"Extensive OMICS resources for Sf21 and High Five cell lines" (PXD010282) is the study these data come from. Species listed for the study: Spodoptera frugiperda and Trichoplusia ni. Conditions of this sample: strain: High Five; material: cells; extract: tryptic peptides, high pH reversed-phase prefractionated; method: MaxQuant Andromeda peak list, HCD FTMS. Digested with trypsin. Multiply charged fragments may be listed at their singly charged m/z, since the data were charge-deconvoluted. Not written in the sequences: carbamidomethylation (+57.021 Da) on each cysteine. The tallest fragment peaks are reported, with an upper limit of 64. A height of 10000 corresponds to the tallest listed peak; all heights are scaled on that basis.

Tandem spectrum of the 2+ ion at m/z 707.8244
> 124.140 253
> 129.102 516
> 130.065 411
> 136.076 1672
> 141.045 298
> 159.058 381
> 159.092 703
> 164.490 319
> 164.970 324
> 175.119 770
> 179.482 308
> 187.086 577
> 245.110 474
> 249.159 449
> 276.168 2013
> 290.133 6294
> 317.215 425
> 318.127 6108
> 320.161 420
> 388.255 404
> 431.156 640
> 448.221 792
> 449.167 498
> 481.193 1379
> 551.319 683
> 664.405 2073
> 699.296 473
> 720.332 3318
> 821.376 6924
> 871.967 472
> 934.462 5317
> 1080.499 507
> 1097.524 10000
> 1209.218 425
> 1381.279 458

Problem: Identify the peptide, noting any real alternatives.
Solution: MWYLTSQNDTR
Confidence in the match: 0.99

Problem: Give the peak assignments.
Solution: 136.076 imm(Y), 159.092 imm(W), 175.119 y1, 276.168 y2, 290.133 a2, 318.127 b2, 481.193 b3, 720.332 y6, 821.376 y7, 934.462 y8, 1080.499 y9-NH3, 1097.524 y9

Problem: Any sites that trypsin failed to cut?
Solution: None.

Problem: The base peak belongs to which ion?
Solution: Peak m/z 1097.524 -> y9: the last 9 residues (YLTSQNDTR), charge 1+.

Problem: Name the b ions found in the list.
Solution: b2 and b3.